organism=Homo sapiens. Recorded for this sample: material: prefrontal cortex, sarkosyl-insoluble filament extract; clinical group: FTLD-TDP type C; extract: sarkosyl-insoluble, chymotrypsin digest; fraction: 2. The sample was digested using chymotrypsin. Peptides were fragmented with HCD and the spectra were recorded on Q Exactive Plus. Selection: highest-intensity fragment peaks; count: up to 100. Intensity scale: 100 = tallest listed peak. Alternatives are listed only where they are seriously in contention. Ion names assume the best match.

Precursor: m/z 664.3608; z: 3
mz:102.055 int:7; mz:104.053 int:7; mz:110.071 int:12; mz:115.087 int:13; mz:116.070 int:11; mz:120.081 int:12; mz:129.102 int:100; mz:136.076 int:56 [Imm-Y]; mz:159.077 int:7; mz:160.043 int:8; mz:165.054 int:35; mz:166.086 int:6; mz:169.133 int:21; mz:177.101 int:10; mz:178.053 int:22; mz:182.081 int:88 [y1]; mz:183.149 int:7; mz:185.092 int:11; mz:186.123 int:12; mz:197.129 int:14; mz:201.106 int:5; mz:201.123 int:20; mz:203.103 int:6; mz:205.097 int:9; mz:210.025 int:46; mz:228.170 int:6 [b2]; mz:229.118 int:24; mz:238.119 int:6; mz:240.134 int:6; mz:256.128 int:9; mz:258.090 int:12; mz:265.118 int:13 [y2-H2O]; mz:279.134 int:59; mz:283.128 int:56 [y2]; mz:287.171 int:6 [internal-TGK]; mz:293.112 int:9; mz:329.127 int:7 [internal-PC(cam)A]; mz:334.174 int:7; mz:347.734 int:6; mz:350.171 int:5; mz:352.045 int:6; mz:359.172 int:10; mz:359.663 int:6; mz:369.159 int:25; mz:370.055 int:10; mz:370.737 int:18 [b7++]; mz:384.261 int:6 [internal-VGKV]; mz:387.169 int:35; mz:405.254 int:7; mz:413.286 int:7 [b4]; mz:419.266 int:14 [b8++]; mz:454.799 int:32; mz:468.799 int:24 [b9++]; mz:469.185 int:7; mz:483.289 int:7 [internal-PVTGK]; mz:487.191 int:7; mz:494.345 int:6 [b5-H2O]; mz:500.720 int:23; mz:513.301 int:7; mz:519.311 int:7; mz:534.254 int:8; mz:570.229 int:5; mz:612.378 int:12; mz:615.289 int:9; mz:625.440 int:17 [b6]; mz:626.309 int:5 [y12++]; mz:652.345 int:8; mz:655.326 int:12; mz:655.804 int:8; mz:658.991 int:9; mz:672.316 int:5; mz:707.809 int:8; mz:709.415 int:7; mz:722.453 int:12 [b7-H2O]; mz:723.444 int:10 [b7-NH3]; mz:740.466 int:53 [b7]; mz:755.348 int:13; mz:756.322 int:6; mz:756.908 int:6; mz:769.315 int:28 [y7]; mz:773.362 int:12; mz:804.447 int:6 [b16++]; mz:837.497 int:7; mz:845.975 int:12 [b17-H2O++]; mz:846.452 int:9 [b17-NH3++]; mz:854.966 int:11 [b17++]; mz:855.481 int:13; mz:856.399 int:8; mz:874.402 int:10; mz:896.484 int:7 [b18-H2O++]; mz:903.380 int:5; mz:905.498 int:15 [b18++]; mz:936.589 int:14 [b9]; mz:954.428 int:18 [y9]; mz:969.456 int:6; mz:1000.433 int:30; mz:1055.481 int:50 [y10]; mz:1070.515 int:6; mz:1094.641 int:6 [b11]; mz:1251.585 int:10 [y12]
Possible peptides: {"KVGKVIDPVTGKPC(cam)AGTTY": "99%"}
Modifications: carbamidomethylation on C14
Precursor mass error: +2.4 ppm
Bonds covered: 12 of 18
Protein match: Small ribosomal subunit protein uS17m (MRPS17, Q9Y2R5)
Protein positions: 87-105